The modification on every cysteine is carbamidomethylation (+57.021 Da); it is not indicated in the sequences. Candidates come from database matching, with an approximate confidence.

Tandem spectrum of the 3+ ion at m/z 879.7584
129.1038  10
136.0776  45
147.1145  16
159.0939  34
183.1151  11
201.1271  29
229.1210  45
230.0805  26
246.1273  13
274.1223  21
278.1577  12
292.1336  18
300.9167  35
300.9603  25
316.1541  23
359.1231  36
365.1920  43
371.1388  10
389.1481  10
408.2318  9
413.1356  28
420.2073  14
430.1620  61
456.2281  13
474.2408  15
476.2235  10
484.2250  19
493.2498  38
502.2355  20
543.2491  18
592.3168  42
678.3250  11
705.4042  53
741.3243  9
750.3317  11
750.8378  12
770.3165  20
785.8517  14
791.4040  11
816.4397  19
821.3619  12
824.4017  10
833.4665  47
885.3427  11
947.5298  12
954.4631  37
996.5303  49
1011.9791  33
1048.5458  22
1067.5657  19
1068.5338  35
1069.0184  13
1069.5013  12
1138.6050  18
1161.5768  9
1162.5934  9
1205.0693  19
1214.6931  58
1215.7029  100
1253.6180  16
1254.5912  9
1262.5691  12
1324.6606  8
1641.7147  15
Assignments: 147.1145 is y1 +K; 278.1577 is y2 +M; 365.1920 is y3 +S; 493.2498 is y4 +Q; 592.3168 is y5 +V; 705.4042 is y6 +L; 833.4665 is y7 +Q; 996.5303 is y8 +Y; 1067.5657 is y9 +A; 1138.6050 is y10 +A; 1253.6180 is y11 +D; 1324.6606 is y12 +A; 824.4017 is y15++ +HDA; 954.4631 is y17++ +PY; 1011.9791 is y18++ +D; 1205.0693 is y21++ +SWL; 229.1210 is b2 +ID; 316.1541 is b3 +S; 502.2355 is b4 +W; 750.3317 is b13++; 785.8517 is b14++ +A; 1641.7147 is b15 +A; 821.3619 is b15++; 129.1038 is y1-H2O; 476.2235 is y4-NH3; 816.4397 is y7-NH3; 408.2318 is y7-H2O++; 484.2250 is b4-H2O; 741.3243 is b13-H2O++; 201.1271 is a2; 474.2408 is a4; 246.1273 is internal-SW-CO; 274.1223 is internal-SW; 292.1336 is internal-YQ; 371.1388 is internal-DSW-H2O; 389.1481 is internal-DSW; 136.0776 is imm. Y; 159.0939 is imm. W; 750.8378 is b13++ M+1
Peptide call: IDSWLDPYHDAADAAYQLVQSMK
ID confidence: 99%
Mass error: +12.0 ppm | Intensity explained: 59% | Bonds covered: 18 of 22 | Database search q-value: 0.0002 | Precursor neutral mass: 2636.253 Da | Stretches of unproven order: I1-D2, P7-Y8, H9-A11
Probably mixed in: DNEALPAVLIYYTFK (2+, m/z 878.97): 230.0805 is b2; 359.1231 is b3; 430.1620 is b4; 543.2491 is b5; 947.5298 is y7; 1214.6931 is y10

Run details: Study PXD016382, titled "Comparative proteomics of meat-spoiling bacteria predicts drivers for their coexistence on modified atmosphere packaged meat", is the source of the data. Protein cleavage by trypsin. MS instrument: Q Exactive HF-X | fragmentation: HCD.